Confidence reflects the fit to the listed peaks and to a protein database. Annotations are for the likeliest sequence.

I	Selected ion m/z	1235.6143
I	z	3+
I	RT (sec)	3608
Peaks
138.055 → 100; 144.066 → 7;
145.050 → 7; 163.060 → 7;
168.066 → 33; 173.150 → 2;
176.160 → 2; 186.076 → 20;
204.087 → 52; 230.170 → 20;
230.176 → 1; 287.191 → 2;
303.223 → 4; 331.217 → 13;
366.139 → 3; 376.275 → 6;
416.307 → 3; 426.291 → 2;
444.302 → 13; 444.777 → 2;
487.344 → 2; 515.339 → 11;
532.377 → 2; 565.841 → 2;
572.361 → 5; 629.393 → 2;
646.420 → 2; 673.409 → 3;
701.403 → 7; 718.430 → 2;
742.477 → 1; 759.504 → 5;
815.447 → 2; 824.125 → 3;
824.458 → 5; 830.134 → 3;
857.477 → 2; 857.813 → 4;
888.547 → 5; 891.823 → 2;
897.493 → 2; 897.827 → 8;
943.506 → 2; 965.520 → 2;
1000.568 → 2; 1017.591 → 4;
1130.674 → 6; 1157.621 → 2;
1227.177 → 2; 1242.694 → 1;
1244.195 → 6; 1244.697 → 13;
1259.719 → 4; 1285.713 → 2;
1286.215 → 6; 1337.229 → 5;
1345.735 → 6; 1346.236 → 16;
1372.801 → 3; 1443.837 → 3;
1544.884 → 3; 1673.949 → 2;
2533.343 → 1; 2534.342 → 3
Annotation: 376.28 (y1); 532.38 (y2); 646.42 (y3); 759.50 (y4); 888.55 (y5); 444.78 (y5++); 1017.59 (y6); 1130.67 (y7); 565.84 (y7++); 1259.72 (y8); 1372.80 (y9); 1443.84 (y10); 1544.88 (y11); 331.22 (b1); 444.30 (b2); 515.34 (b3); 572.36 (b4); 701.40 (b5); 815.45 (b6); 943.51 (b7); 629.39 (y3-NH3); 742.48 (y4-NH3); 1000.57 (y6-NH3); 1242.69 (y8-NH3); 426.29 (b2-H2O); 303.22 (a1); 416.31 (a2); 487.34 (a3); 673.41 (a5); 138.06 (oxonium HexNAc fragment); 144.07 (oxonium HexNAc fragment); 168.07 (oxonium HexNAc-2H2O); 186.08 (oxonium HexNAc-H2O); 204.09 (oxonium HexNAc); 366.14 (oxonium HexHexNAc); 897.49 (Y1+++); 1244.20 (Y0++); 1345.74 (Y1++); 230.17 (cleaved tag); 897.83 (Y1+++ isotope); 1244.70 (Y0++ isotope); 1346.24 (Y1++ isotope)
Candidate: [TMT6plex]-TLAGEN[Glycan:HexNAc2Hex5]QTALEIEELNRK[TMT6plex] selected as M+1
Probability correct: 90%
Share of listed intensity explained: 86%; Precursor neutral mass: 3703.821 Da (M+1 peak); Order not fixed by the main ion series: none

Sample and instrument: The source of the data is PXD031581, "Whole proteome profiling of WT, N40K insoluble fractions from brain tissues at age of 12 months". The sample under study is from Mus musculus. Experimental condition: run type: fraction series; material: hippocampus; time: 12 months of age; extract: RIPA-insoluble fraction (8 M urea, 2% SDS); tmt mix: wild type and N40K transgenic; fraction: 35. Proteolysis was carried out with trypsin. Acquisition: HCD on Q Exactive HF.